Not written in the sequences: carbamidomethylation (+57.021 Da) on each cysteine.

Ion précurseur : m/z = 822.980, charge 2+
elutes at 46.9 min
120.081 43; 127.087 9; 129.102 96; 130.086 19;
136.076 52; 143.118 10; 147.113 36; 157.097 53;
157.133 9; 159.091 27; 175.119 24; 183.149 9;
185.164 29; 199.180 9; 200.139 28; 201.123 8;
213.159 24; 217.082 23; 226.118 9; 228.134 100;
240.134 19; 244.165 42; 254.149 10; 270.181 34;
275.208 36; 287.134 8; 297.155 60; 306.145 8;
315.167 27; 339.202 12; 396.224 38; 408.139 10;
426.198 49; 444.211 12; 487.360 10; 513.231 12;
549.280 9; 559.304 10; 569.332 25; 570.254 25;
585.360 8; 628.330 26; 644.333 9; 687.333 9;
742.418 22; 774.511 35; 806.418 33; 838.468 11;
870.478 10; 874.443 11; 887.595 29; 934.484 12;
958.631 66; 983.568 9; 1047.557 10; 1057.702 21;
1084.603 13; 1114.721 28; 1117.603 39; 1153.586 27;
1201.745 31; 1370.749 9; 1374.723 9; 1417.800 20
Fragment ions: y1+ +K 147.113, y2+ +K 275.208, y4+ +LV 487.360, y7+ +TSV 774.511, y8+ +L 887.595, y9+ +A 958.631, y10+ +V 1057.702, y11+ +G 1114.721, y12+ +S 1201.745, b2+ +[Carbamyl]-AI 228.134, b3+ +S 315.167, b4+ +E 444.211, b7+ +SGV 687.333, b14+ 1370.749, y1-H2O+ 129.102, y1-NH3+ 130.086, b3-H2O+ 297.155, b4-H2O+ 426.198, b5-H2O+ 513.231, b6-H2O+ 570.254, a2+ 200.139, internal GV 157.097, internal VL-CO 185.164, internal IS 201.123, internal VL 213.159, internal SE 217.082
Putative IDs: {"[Carbamyl]-AISESGVALTSVLVKK": "very high"}
PTMs: carbamylation on the N-terminus
Monoisotopic mass: 1643.9458 Da
Explained intensity: 56%
Stretches of unproven order: A1-I2, T10-V12, L13-V14

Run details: The sample material stems from Homo sapiens. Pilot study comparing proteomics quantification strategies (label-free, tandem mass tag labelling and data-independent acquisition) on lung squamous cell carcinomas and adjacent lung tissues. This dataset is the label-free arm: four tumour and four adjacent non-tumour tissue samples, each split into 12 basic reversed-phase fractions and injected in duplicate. Sample conditions: material: lung tissue; clinical group: lung squamous cell carcinoma tumor; method: label-free LC-MS/MS, Q Exactive, basic reversed-phase fractionation; fraction: bRPLC fraction 08. Peptides were generated by digestion with trypsin. How were the ions fragmented? By HCD.